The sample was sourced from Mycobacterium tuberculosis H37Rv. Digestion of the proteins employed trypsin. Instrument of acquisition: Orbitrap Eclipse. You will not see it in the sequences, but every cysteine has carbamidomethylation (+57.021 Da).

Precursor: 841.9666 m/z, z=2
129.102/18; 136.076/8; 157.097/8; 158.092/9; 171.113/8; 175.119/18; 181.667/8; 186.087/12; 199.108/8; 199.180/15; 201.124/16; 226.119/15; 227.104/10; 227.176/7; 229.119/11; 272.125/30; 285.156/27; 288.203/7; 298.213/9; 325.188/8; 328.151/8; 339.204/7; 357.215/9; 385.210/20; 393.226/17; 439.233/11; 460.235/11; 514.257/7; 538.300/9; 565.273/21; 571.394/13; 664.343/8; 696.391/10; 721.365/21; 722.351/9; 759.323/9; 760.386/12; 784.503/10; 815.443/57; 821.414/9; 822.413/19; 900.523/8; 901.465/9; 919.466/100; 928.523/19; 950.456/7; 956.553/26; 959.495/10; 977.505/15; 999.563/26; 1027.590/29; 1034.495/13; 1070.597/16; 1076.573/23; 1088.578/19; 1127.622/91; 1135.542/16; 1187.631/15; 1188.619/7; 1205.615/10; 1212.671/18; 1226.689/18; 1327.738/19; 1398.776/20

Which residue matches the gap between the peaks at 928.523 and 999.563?
The gap equals 71.040 and corresponds to alanine (A), which has a residue mass of 71.037.

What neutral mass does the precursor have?
In daltons, 1681.919, from (m/z − 1.00728) × 2.

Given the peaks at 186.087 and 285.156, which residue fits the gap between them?
The separation is 99.069, consistent with valine (V) at residue mass 99.068.

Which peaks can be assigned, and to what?
158.092  a2
175.119  y1
186.087  b2
285.156  b3
439.233  b5-H2O
538.300  b6-H2O
815.443  y7
928.523  y8
999.563  y9
1070.597  y10
1127.622  y11
1226.689  y12
1327.738  y13
1398.776  y14

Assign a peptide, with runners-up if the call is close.
#1 NAVATVGAALPAFEVPR, probability 0.99
Another precursor seems to contribute: GVDLVEPDGTTIHVGVVPETSQTDPTGVGDAFR/4 at m/z 842.17, with b2 157.097, b3 272.125, b4 385.210, y3 393.226, y5 565.273, y6 664.343, y7 721.365, y8 822.413, y9 919.466, y10 1034.495, y11 1135.542